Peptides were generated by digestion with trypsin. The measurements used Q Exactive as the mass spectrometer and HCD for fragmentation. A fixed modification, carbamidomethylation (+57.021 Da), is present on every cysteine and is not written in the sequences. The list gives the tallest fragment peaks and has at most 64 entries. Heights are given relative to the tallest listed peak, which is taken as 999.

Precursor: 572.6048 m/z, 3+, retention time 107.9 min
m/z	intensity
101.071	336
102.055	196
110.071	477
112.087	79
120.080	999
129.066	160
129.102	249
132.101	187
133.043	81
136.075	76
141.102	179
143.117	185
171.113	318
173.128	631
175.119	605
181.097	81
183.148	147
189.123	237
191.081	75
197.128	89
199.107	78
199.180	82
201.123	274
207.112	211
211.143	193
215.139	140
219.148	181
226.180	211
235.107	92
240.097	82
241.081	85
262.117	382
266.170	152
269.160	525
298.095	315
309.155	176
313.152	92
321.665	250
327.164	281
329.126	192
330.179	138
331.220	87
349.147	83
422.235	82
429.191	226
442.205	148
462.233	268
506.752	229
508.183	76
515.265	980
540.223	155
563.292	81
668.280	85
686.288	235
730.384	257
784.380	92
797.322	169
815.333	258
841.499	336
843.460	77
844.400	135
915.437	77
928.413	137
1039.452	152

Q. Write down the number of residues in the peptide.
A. Residue count: 14.

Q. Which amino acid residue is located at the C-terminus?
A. L/I (leucine or isoleucine).

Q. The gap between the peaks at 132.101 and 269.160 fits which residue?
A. Between the peaks lies a gap of 137.059, matching histidine (H), for which the residue mass is 137.059.

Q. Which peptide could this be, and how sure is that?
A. LSFNPTQLEEQCHI (confidence 99%)

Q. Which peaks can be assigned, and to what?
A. imm(Q) = 101.071, imm(E) = 102.055, imm(H) = 110.071, imm(F) = 120.080, y1 = 132.101, imm(C(cam)) = 133.043, a2 = 173.128, b2 = 201.123, y2 = 269.160, int(PTQ-H2O) = 309.155, int(NPT) = 313.152, int(PTQ) = 327.164, b3-H2O = 330.179, int(SFN) = 349.147, y3 = 429.191, b4 = 462.233, y4-NH3 = 540.223, y5-H2O = 668.280, y5 = 686.288, y6-H2O = 797.322, y6 = 815.333, y7 = 928.413, y8-NH3 = 1039.452